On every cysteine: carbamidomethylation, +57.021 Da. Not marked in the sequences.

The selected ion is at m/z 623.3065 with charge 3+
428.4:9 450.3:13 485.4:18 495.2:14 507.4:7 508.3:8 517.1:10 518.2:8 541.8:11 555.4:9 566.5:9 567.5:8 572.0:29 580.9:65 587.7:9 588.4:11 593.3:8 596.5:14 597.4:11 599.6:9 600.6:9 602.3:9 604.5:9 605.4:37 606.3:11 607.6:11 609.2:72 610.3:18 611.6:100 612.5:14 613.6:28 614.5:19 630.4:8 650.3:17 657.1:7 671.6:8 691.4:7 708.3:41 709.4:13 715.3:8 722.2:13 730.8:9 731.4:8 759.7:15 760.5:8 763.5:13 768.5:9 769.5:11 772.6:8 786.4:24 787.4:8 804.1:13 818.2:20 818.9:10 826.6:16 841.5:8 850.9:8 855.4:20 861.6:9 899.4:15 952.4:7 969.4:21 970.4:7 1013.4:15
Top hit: QAILECALNFVNSTCK [99%]
Chemical formula: C79H130N22O26S2 | Mass error: +0.5 ppm | Neutral mass: 1866.898 Da | Order taken from the database: Q1-E5, S13-K16
Fragment ions: [(450.3, "b8++"), (485.4, "y8++"), (495.2, "y4"), (507.4, "b9++"), (541.8, "y9++"), (555.4, "b5"), (580.9, "b10++"), (609.2, "y5"), (610.3, "y5 isotope"), (630.4, "b11++"), (691.4, "y6-NH3"), (708.3, "y6"), (709.4, "y6 isotope"), (715.3, "b6"), (786.4, "b7"), (787.4, "b7 isotope"), (855.4, "y7"), (861.6, "b15++ or y15-H2O++"), (899.4, "b8"), (952.4, "y8-NH3"), (969.4, "y8"), (970.4, "y8 isotope")]

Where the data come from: Sample organism: Magallana gigas. Experimental condition: material: gill mitochondria; extract: phosphoprotein-enriched mitochondrial proteins. Protease used: trypsin. Fragment m/z values are accurate only to about 0.5.